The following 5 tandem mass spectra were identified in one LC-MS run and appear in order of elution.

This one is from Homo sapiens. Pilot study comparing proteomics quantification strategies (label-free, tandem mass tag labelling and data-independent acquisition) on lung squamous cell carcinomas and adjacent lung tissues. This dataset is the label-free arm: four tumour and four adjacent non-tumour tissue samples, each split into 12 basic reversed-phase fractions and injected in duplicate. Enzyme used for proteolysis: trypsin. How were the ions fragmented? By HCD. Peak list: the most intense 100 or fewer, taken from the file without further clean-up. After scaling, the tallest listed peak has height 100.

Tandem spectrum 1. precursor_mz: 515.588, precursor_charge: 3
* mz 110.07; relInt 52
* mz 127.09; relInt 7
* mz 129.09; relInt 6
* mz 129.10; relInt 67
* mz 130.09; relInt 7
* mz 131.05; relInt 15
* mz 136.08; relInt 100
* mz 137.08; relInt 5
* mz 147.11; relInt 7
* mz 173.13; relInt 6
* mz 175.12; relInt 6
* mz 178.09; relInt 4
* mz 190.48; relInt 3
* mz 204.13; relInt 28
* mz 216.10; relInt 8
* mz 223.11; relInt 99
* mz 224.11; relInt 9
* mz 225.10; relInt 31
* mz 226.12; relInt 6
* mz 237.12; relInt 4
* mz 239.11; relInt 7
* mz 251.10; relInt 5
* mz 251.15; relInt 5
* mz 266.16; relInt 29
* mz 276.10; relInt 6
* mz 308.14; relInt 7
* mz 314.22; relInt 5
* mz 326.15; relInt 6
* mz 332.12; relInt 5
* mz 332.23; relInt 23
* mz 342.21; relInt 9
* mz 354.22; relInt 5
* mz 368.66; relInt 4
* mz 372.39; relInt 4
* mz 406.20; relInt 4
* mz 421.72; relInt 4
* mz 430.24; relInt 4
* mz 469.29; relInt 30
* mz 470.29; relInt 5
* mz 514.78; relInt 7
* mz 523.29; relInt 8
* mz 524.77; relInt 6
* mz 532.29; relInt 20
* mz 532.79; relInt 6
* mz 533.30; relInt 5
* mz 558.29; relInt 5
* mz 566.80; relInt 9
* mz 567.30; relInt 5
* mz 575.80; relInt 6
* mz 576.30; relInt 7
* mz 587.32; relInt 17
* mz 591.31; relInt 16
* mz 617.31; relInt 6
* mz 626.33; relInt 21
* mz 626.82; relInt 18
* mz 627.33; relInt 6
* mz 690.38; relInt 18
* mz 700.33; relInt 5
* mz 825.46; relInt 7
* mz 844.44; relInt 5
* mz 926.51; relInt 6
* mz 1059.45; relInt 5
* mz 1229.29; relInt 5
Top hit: (+43.01)-SYTSHTNEIHKGK (confidence 99%)
Monoisotopic mass: 1543.7379 Da; Matched intensity: 62%; Measured neutral mass: 1543.742 Da; Order not fixed by the main ion series: N7-I9
Fragment ions: 147.11 = y1 | 204.13 = y2 | 332.23 = y3 | 469.29 = y4 | 825.46 = y7 | 926.51 = y8 | 532.29 = y9^2 | 575.80 = y10^2 | 626.33 = y11^2 | 131.05 = b1 | 129.10 = y1-H2O | 130.09 = y1-NH3 | 523.29 = y9-H2O^2 | 566.80 = y10-H2O^2 | 276.10 = b2-H2O | 216.10 = internal-TN | 225.10 = internal-SH | 239.11 = internal-HT | 251.15 = internal-IH | 266.16 = internal-HK | 308.14 = internal-TSH-H2O | 326.15 = internal-TSH | 110.07 = imm. H | 136.08 = imm. Y | 137.08 = imm. Y M+1 | 470.29 = y4 M+1 | 532.79 = y9^2 M+1 | 567.30 = y10-H2O^2 M+1 | 576.30 = y10^2 M+1

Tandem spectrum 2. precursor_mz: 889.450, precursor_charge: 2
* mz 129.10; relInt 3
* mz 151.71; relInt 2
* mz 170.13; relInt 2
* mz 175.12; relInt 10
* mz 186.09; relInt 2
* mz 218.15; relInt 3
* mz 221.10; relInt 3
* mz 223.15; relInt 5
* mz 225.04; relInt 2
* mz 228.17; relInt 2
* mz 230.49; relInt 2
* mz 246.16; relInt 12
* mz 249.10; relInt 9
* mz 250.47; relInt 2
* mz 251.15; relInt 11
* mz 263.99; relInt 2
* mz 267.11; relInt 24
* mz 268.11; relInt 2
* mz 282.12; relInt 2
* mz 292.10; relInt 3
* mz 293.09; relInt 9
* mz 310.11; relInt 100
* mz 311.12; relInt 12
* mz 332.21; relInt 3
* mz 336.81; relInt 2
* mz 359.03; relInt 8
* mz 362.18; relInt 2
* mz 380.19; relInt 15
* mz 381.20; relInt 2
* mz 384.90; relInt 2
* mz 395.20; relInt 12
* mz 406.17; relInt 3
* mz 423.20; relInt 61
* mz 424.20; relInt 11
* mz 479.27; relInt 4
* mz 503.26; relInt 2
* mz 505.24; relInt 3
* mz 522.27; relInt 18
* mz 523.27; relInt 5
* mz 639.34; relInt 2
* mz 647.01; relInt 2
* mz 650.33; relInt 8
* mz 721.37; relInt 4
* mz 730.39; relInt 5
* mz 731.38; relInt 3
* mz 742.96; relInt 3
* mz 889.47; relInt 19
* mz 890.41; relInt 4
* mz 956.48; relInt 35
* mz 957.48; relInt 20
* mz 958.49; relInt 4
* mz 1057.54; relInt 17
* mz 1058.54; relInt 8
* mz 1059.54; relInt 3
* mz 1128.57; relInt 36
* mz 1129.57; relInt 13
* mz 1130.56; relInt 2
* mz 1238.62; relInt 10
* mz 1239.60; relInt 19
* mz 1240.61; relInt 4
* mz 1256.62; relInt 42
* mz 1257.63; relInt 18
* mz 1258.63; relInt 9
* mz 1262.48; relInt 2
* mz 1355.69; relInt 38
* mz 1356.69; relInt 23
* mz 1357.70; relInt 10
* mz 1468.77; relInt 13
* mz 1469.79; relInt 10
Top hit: (+43.01)-EHLVQATPENLQEAR (confidence 90%)
Monoisotopic mass: 1776.8755 Da; Matched intensity: 81%; Measured neutral mass: 1776.885 Da; Order not fixed by the main ion series: E1-H2, P8-E9, N10-L11, Q12-E13
Fragment ions: 175.12 = y1 | 246.16 = y2 | 503.26 = y4 | 730.39 = y6 | 956.48 = y8 | 1057.54 = y9 | 1128.57 = y10 | 1256.62 = y11 | 1355.69 = y12 | 1468.77 = y13 | 310.11 = b2 | 423.20 = b3 | 522.27 = b4 | 650.33 = b5 | 721.37 = b6 | 1238.62 = y11-H2O | 1239.60 = y11-NH3 | 292.10 = b2-H2O | 282.12 = a2 | 395.20 = a3 | 223.15 = internal-HL-CO | 251.15 = internal-HL | 311.12 = b2 M+1 | 424.20 = b3 M+1 | 523.27 = b4 M+1 | 731.38 = y6 M+1 | 957.48 = y8 M+1 | 958.49 = y8 M+2 | 1058.54 = y9 M+1 | 1059.54 = y9 M+2 | 1129.57 = y10 M+1 | 1240.61 = y11-NH3 M+1 | 1257.63 = y11 M+1 | 1258.63 = y11 M+2 | 1356.69 = y12 M+1 | 1357.70 = y12 M+2 | 1469.79 = y13 M+1

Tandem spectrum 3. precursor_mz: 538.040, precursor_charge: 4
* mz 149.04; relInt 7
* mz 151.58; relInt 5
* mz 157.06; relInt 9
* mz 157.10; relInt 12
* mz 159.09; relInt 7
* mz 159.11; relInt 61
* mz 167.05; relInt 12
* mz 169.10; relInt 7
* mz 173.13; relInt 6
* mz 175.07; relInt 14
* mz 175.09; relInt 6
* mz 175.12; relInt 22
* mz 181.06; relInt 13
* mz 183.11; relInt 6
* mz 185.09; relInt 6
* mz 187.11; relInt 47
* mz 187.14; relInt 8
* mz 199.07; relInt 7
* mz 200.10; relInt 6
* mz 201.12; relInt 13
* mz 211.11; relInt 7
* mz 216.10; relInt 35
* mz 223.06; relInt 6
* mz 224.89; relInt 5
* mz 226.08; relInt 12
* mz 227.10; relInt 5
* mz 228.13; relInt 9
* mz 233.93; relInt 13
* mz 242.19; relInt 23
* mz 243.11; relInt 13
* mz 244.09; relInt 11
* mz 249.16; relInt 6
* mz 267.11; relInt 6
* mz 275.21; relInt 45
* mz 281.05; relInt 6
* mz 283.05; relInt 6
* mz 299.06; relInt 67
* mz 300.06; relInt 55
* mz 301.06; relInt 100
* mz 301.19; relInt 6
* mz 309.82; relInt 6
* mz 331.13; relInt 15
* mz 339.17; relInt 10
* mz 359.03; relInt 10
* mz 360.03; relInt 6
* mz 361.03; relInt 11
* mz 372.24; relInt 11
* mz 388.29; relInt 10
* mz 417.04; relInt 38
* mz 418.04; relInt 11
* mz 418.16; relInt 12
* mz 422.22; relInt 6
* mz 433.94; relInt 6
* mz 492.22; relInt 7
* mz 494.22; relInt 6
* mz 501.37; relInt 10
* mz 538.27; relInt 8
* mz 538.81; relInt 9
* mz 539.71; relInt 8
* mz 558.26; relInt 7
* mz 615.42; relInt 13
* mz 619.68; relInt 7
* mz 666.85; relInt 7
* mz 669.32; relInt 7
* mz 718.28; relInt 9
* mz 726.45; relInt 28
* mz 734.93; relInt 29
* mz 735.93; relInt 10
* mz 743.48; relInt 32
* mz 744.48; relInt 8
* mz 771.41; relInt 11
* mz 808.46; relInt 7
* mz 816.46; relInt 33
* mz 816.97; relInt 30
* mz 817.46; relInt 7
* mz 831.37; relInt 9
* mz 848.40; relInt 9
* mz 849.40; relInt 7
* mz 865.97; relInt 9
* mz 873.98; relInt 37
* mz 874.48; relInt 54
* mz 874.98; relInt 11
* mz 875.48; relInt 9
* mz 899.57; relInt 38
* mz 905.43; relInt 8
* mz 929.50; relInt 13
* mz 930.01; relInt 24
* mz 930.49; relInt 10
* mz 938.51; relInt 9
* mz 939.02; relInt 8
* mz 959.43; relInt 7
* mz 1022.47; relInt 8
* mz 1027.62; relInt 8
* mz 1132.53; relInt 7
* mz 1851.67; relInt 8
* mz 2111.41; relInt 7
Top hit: VSSQDYGRDLQGVQNLLKK picked at isotope +1 (confidence 90%)
Monoisotopic mass: 2147.1335 Da; Matched intensity: 41%; Measured neutral mass: 2148.131 Da (M+1 peak); Order not fixed by the main ion series: V1-S2, S3-Q4, G7-L10, G12-V13
Fragment ions: 275.21 = y2 | 388.29 = y3 | 501.37 = y4 | 615.42 = y5 | 743.48 = y6 | 372.24 = y6^2 | 899.57 = y8 | 1027.62 = y9 | 734.93 = y13^2 | 816.46 = y14^2 | 873.98 = y15^2 | 187.11 = b2 | 726.45 = y6-NH3 | 929.50 = y16-NH3^2 | 169.10 = b2-H2O | 159.11 = a2 | 331.13 = internal-SQD | 418.16 = internal-SSQD | 492.22 = internal-DYGR | 744.48 = y6 M+1 | 816.97 = y14^2 M+1 | 874.48 = y15^2 M+1 | 874.98 = y15^2 M+2 | 875.48 = y15^2 M+3 | 930.01 = y16-NH3^2 M+1

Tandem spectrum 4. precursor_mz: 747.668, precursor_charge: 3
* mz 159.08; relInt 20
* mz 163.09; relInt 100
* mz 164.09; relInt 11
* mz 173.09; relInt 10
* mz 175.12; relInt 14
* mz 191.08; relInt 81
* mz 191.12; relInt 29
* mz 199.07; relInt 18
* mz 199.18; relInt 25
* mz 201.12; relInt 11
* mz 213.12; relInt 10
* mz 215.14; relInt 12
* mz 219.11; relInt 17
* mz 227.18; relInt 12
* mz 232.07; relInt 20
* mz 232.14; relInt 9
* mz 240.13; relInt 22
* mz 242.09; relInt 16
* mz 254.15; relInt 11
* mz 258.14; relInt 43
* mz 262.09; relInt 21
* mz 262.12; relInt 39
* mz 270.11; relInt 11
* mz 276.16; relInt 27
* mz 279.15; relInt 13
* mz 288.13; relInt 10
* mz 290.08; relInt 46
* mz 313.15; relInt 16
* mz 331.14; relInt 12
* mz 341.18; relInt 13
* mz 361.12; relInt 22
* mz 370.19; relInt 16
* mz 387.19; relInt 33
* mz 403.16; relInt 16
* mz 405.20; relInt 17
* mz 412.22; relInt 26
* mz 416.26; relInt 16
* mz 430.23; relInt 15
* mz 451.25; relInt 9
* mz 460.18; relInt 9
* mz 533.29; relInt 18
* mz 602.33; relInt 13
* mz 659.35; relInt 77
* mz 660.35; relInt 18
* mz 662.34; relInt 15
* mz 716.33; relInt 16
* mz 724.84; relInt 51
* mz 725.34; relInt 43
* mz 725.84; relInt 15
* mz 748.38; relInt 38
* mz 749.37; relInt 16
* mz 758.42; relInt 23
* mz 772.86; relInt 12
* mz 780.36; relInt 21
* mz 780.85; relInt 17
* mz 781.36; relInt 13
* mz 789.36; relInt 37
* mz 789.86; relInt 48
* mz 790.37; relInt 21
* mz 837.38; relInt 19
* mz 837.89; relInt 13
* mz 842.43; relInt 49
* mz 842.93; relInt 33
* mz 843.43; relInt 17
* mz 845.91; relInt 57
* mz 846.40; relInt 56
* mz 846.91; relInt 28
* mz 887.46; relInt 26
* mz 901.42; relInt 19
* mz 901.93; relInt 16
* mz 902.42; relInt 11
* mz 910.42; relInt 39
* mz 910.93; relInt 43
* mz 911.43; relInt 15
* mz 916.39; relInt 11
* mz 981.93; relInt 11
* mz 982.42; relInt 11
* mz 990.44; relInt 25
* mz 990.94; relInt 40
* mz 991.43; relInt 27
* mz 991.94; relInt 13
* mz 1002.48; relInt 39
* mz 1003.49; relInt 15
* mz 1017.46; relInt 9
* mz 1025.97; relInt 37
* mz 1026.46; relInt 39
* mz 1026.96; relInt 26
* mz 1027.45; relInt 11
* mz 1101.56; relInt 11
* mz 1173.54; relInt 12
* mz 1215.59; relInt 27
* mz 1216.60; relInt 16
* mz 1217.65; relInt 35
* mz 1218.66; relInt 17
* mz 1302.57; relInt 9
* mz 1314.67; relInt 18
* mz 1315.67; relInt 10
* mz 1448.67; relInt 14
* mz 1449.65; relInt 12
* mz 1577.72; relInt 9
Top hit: (+43.01)-FAC(+57.02)ELEGNSGRWEEKEEK (confidence 99%)
Monoisotopic mass: 2239.9804 Da; Matched intensity: 51%; Measured neutral mass: 2239.982 Da; Order not fixed by the main ion series: G7-E13, E17-K18
Fragment ions: 276.16 = y2 | 405.20 = y3 | 533.29 = y4 | 662.34 = y5 | 1448.67 = y12 | 724.84 = y12^2 | 1577.72 = y13 | 789.36 = y13^2 | 845.91 = y14^2 | 910.42 = y15^2 | 990.44 = y16^2 | 1025.97 = y17^2 | 191.08 = b1 | 262.12 = b2 | 258.14 = y2-H2O | 387.19 = y3-H2O | 716.33 = y12-NH3^2 | 780.36 = y13-H2O^2 | 837.38 = y14-NH3^2 | 901.42 = y15-H2O^2 | 163.09 = a1 | 361.12 = internal-AC(+57.02)E | 403.16 = internal-C(+57.02)EL | 164.09 = a1 M+1 | 725.34 = y12^2 M+1 | 725.84 = y12^2 M+2 | 789.86 = y13^2 M+1 | 790.37 = y13^2 M+2 | 837.89 = y14-NH3^2 M+1 | 846.40 = y14^2 M+1 | 846.91 = y14^2 M+2 | 901.93 = y15-H2O^2 M+1 | 902.42 = y15-H2O^2 M+2 | 910.93 = y15^2 M+1 | 911.43 = y15^2 M+2 | 990.94 = y16^2 M+1 | 1026.46 = y17^2 M+1 | 1026.96 = y17^2 M+2

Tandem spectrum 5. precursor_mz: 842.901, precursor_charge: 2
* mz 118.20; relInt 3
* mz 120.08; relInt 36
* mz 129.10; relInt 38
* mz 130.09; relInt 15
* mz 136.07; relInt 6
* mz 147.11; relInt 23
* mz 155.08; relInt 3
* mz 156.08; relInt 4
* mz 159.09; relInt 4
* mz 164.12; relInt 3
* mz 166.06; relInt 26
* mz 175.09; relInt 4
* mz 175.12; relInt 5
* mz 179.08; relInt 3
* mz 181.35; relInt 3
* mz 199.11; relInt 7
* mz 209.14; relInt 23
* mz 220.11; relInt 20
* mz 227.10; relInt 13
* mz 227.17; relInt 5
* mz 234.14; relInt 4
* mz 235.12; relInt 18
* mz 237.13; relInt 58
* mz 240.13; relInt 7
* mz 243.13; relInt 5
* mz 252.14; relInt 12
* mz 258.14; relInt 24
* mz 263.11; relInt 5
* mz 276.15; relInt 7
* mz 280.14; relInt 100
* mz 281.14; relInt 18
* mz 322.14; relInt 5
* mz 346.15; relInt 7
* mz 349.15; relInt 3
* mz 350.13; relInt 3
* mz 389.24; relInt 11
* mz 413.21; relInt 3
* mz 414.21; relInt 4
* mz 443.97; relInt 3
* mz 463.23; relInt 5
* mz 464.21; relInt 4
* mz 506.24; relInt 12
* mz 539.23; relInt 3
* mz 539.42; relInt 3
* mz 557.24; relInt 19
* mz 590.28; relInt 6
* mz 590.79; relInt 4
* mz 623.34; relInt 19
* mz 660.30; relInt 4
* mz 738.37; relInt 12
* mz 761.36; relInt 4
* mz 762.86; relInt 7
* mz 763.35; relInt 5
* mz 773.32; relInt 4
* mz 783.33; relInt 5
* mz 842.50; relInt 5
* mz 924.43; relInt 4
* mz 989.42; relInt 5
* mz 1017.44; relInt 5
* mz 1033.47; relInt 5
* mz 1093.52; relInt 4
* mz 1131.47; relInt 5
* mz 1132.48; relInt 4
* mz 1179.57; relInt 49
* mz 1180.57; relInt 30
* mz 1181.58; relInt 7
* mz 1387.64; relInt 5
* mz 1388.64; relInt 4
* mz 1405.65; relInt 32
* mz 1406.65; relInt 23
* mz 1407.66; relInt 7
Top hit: (+43.01)-VHPEPGTWDSFLEK (confidence 99%)
Monoisotopic mass: 1683.7893 Da; Matched intensity: 69%; Measured neutral mass: 1683.787 Da; Order not fixed by the main ion series: V1-H2, P3-E4, P5-G6, S10-F11
Fragment ions: 147.11 = y1 | 276.15 = y2 | 389.24 = y3 | 623.34 = y5 | 738.37 = y6 | 924.43 = y7 | 1179.57 = y10 | 590.28 = y10^2 | 1405.65 = y12 | 280.14 = b2 | 506.24 = b4 | 660.30 = b6 | 761.36 = b7 | 129.10 = y1-H2O | 130.09 = y1-NH3 | 258.14 = y2-H2O | 1387.64 = y12-H2O | 762.86 = y13-H2O^2 | 1131.47 = b10-H2O | 252.14 = a2 | 155.08 = internal-PG | 199.11 = internal-PE-CO | 227.10 = internal-PE | 235.12 = internal-HP | 243.13 = internal-LE | 350.13 = internal-DSF | 557.24 = internal-PGTWD | 120.08 = imm. F | 159.09 = imm. W | 281.14 = b2 M+1 | 1132.48 = b10-H2O M+1 | 1180.57 = y10 M+1 | 1181.58 = y10 M+2 | 1388.64 = y12-H2O M+1 | 1406.65 = y12 M+1 | 1407.66 = y12 M+2